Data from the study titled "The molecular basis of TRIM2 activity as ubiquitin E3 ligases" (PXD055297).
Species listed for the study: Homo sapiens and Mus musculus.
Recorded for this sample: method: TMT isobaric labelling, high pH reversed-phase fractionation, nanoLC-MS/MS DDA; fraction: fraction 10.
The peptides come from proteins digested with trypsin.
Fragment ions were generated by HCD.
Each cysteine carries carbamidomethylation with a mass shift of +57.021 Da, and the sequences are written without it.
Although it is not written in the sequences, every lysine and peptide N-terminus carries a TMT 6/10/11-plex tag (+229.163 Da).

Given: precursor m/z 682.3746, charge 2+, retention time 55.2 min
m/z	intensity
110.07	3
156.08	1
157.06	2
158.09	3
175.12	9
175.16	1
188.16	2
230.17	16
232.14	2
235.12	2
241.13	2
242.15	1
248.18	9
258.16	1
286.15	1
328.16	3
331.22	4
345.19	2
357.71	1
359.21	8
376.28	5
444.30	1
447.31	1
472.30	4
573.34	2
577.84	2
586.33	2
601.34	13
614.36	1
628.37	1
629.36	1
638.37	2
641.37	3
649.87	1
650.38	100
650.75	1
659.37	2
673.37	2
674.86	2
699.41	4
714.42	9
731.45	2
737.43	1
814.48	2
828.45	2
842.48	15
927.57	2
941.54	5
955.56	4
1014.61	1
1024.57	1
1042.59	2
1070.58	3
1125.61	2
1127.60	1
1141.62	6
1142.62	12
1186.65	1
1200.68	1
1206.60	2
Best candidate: ELELQISM[Oxidation]R
Est. probability: 0.99
Modifications: oxidation on M8 | Monoisotopic mass: 1362.7380 Da | Matched intensity: 72% | Protein: Protein RUFY3 (Rufy3, Q9D394) | Location: 362-370 | Taxon: Mus musculus | Measured neutral mass: 1362.735 Da | Order taken from the database: none
Peak identities:
158.09 y1-NH3
175.12 y1
230.17 whole tag
258.16 y2-CH4SO
331.22 a1
345.19 y3-CH4SO
359.21 b1
444.30 a2
472.30 b2
573.34 a3
586.33 y5-CH4SO
601.34 b3
650.38 p-CH4SO++
673.37 p-H2O++
699.41 y6-CH4SO
714.42 b4
814.48 a5
828.45 y7-CH4SO
842.48 b5
927.57 a6
941.54 y8-CH4SO
955.56 b6
1014.61 a7
1042.59 b7